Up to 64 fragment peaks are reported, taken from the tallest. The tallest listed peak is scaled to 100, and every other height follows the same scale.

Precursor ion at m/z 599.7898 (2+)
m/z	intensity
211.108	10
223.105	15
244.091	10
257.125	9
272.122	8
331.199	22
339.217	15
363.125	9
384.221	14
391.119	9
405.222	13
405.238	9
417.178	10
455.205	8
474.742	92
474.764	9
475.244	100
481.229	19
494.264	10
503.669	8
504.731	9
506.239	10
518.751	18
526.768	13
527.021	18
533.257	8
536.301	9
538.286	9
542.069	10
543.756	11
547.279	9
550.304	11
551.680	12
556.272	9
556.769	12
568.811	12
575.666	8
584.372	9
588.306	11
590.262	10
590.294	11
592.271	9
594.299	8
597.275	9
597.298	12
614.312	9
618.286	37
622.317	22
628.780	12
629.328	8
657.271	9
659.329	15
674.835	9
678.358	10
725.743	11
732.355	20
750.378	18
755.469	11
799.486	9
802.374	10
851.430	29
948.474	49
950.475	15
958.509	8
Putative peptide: SYPTQQYPSK (0.99)
Elemental formula: C54H79N13O18
Error: -1.3 ppm
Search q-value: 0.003
Protein match: P24 oleosin (LOC101509783, A0A1S2XJM3)
Position in protein: 20-29
Species: Cicer arietinum
Observed mass: 1197.565 Da
Termini: one end was not made by the enzyme
Ion assignments: {"y3": 331.199, "y4": 494.264, "y5": 622.317, "y6": 750.378, "y7": 851.430, "y8": 948.474, "y8(2+)": 474.742, "y9(2+)": 556.272, "y6-18": 732.355, "y9-18(2+)": 547.279, "a2": 223.105, "int PTQQY": 618.286, "y8(2+) M+1": 475.244, "y9(2+) M+1": 556.769}

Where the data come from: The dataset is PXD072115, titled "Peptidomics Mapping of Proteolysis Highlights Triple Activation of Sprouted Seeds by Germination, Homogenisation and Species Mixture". Instrument used: timsTOF Pro.